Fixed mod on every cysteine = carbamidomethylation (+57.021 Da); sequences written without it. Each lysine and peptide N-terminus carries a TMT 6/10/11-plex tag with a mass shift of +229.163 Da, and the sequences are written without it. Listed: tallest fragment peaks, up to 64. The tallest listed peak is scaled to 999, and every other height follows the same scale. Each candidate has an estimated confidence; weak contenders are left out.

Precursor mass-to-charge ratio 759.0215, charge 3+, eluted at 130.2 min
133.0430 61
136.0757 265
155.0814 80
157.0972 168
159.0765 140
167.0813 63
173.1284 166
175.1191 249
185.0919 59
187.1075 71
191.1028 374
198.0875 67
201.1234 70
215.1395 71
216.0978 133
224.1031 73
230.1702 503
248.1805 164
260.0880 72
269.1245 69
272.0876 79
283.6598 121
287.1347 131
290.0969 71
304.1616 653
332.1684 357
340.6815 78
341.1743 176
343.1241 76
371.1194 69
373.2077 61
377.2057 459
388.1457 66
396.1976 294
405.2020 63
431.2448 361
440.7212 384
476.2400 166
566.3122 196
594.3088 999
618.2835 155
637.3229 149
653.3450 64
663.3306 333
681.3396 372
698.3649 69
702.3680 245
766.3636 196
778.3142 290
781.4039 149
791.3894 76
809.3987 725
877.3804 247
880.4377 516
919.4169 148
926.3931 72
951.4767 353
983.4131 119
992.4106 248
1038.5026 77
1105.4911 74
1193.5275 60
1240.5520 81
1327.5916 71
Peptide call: GGSYSQAASSN[Deamidated]SAQGSDVSLTA
Confidence: 85%
Other contenders: none close
Formula: C89[13C]4H148N25[15N]O40
Mass error: -1.1 ppm
Share of listed intensity explained: 48%
Bond coverage: 10 of 21
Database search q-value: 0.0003
Source protein: Putative HLA class I histocompatibility antigen, alpha chain H (HLA-H, P01893)
Protein positions: 341-362
Protein's organism: Homo sapiens
Precursor neutral mass: 2274.043 Da
Interpreted peaks: y2 +TA at 191.1028 | b3 +GGS at 431.2448 | b4 +Y at 594.3088 | b5 +S at 681.3396 | b6 +Q at 809.3987 | b7 +A at 880.4377 | b8 +A at 951.4767 | b9 +S at 1038.5026 | b11 +SN[Deamidated] at 1240.5520 | b12 +S at 1327.5916 | y4-H2O at 373.2077 | b5-H2O at 663.3306 | b6-H2O at 791.3894 | a4 at 566.3122 | a5 at 653.3450 | a6 at 781.4039 | int GSD at 260.0880 | int SQA-H2O at 269.1245 | int SSN[Deamidated]-H2O at 272.0876 | int SQA at 287.1347 | int SSN[Deamidated] at 290.0969 | int QGSD at 388.1457 | immonium Y at 136.0757 | cleaved tag at 230.1702

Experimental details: The material is from Homo sapiens. Recorded for this sample: material: lung tissue; clinical group: never-smoker lung adenocarcinoma without EGFR or ALK alteration; extract: tryptic peptides, high-pH reversed-phase fraction, global proteome; fraction: 12. Digestion enzyme: trypsin. Instrument: Q Exactive (fragmentation by HCD).